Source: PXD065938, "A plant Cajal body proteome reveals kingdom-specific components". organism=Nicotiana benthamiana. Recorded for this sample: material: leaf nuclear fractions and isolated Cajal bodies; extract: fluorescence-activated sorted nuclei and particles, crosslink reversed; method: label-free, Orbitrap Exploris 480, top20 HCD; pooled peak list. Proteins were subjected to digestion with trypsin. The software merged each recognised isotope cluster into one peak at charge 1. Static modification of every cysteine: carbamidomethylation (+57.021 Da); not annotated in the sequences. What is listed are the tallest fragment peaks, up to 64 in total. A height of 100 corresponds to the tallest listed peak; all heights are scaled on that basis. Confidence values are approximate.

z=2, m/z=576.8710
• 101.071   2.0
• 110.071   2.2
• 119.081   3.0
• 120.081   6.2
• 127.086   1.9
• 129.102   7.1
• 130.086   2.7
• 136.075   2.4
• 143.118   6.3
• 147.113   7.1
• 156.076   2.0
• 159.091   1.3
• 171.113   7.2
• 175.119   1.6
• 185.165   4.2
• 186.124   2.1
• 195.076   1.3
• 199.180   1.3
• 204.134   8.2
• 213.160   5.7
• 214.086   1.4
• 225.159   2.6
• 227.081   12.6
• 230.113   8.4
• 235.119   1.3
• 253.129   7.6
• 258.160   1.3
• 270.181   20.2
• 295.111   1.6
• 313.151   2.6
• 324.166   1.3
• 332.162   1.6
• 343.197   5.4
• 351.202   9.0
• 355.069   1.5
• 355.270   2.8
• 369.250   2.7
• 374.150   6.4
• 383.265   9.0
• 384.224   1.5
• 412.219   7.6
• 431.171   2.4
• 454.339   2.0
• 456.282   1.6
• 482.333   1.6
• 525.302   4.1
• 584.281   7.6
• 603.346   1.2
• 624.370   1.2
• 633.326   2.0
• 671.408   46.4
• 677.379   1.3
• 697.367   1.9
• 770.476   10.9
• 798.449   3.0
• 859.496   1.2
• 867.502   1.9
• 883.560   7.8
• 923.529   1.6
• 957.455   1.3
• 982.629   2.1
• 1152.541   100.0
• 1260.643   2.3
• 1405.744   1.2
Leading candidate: GIVLVPGSAVIK (fairly confident, 90%)
Monoisotopic mass: 1151.7278 Da
Precursor error: -0.3 ppm
Bond coverage: 5 of 11
Precursor neutral mass: 1151.727 Da
Peak labels: [(129.102, "y(1)-H2O"), (130.086, "y(1)-NH3"), (143.118, "a(2)"), (147.113, "y(1)"), (171.113, "b(2)"), (270.181, "b(3)"), (313.151, "int(PGSA)"), (355.270, "a(4)"), (383.265, "b(4)"), (412.219, "int(PGSAV)"), (454.339, "a(5)"), (482.333, "b(5)"), (525.302, "int(PGSAVI)"), (671.408, "y(7)"), (770.476, "y(8)"), (883.560, "y(9)"), (982.629, "y(10)")]